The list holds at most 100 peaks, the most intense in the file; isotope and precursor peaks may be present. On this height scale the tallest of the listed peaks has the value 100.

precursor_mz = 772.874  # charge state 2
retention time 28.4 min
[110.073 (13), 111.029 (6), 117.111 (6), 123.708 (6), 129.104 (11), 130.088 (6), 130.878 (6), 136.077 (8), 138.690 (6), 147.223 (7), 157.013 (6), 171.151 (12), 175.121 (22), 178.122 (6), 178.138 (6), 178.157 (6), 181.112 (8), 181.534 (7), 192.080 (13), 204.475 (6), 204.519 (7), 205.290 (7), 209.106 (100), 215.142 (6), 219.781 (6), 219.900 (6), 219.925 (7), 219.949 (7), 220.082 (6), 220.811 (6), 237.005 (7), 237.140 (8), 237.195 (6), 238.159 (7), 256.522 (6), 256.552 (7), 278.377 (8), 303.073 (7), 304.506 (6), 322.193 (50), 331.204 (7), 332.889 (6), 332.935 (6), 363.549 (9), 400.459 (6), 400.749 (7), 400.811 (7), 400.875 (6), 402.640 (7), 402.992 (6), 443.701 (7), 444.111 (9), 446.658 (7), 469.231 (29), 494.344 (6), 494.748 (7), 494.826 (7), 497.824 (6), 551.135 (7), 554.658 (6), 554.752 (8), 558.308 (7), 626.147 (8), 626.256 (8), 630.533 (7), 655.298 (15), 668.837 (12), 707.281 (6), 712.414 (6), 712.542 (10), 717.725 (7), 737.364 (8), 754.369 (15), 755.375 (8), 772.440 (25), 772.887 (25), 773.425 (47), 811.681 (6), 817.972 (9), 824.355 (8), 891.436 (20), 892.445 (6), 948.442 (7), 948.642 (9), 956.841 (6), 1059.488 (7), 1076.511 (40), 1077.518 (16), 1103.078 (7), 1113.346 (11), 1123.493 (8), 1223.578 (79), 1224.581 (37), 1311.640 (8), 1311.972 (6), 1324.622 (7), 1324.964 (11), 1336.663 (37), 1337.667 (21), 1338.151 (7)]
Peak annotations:
y1+ +R: 175.121
y3+ +YM: 469.231
y5+ +AD: 655.298
y6+ +V: 754.369
y7+ +H: 891.436
y9+ +GQ: 1076.511
y10+ +F: 1223.578
y11+ +I: 1336.663
y11++: 668.837
y12++ +H: 737.364
b2+ +AH: 209.106
b3+ +I: 322.193
y9-NH3+: 1059.488
a2+: 181.112
precursor++: 772.887
HV internal: 237.140
Imm-H: 110.073
Imm-Y: 136.077
y6+ M+1: 755.375
y7+ M+1: 892.445
y9+ M+1: 1077.518
y10+ M+1: 1224.581
y11+ M+1: 1337.667
Proposed sequence: AHIFGQHVADYMR
Confidence: confident
Runners-up: none
Modifications: none
Chemical formula: C69H101N21O18S
Monoisotopic mass: 1543.7354 Da
Matched intensity: 49%
From protein: Large ribosomal subunit protein uL18 (RpL5, Q9W5R8)
Location: 197-209
Taxon: Drosophila melanogaster
Order not shown by the fragments: G5-Q6, A9-D10, Y11-M12

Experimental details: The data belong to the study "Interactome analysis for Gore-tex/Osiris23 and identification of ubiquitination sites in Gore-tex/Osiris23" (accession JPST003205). The sample originates from Drosophila melanogaster. The study asks how the ER protein Gore-tex/Osiris23 (Gox) drives nanopore formation in Drosophila olfactory hair cuticle through ER-phagy and endocytosis. Affinity purification mass spectrometry of tagged Gox expressed in S2 cells was used to find interacting proteins, and a PTM analysis mapped Gox ubiquitination sites. Digestion was done with trypsin.